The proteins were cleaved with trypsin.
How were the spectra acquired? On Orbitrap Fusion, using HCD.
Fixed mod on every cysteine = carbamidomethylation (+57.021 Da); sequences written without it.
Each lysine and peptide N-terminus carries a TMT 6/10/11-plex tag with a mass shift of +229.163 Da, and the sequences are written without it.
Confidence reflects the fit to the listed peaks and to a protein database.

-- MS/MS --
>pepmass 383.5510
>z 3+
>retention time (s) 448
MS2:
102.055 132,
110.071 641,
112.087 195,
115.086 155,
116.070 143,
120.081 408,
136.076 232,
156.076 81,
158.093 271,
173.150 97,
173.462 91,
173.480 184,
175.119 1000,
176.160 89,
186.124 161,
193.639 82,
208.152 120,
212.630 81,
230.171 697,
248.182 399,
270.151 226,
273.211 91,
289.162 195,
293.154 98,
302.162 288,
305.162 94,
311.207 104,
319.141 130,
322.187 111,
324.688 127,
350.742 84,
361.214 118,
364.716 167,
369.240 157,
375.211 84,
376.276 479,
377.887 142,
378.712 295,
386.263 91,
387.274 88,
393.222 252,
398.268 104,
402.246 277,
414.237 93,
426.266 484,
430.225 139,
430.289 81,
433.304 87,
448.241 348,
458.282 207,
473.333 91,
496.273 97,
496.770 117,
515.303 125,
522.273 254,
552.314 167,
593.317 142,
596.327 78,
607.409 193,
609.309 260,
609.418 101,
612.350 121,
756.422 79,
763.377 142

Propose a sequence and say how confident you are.
1. RGPSEAFR | near certain

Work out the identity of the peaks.
175.119	y1
230.171	intact tag
426.266	b2-NH3
120.081	F immonium
378.712	b5++
158.093	y1-NH3
609.309	y5
522.273	y4
393.222	y3
112.087	R-NH3 immonium
763.377	y7
102.055	E immonium
322.187	y2
305.162	y2-NH3
414.237	b6++
193.639	b1++
756.422	b5